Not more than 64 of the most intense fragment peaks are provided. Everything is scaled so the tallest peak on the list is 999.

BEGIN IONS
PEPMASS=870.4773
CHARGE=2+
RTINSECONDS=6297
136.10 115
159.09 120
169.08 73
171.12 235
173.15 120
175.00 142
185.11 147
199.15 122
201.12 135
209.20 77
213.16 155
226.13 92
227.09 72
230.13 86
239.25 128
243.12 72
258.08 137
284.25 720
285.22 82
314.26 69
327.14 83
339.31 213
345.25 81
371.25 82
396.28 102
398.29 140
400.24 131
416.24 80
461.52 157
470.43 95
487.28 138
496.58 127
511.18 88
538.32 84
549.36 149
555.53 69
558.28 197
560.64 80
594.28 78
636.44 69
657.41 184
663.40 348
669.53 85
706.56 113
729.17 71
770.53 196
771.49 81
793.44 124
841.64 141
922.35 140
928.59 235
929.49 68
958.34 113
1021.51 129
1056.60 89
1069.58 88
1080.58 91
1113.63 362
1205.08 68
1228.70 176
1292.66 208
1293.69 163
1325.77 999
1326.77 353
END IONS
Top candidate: IGLMPDGGASALVAAAIGR
Assignment confidence: 0.99
Molecular formula: C75H130N22O23S | Precursor mass error: +0.0 ppm | Intensity explained: 52% | Protein: Enoyl-CoA hydratase PaaB (MSMEG_5185, A0R2P3) | Position in protein: 152-170 | Species: Mycolicibacterium smegmatis | Observed mass: 1738.940 Da
Fragment ions: 171.12: b2; 175.00: y1; 284.25: b3; 327.14: y3-H2O; 345.25: y3; 398.29: y4-H2O; 416.24: y4; 487.28: y5; 558.28: y6; 657.41: y7; 663.40: y15^2; 729.17: y16^2; 770.53: y8; 771.49: y8 isotope; 841.64: y9; 928.59: y10; 929.49: y10 isotope; 1056.60: y12; 1113.63: y13; 1228.70: y14; 1325.77: y15; 1326.77: y15 isotope

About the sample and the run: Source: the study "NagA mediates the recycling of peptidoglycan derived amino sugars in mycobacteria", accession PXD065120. The sample was obtained from Mycolicibacterium smegmatis. Recorded for this sample: material: whole cells; medium: Middlebrook 7H9; time: mid-exponential phase (OD600 0.8); genotype: wild type. Proteolysis was carried out with trypsin. Instrument: Orbitrap Fusion. Fragment masses are of low resolution, good to about 0.5 m/z.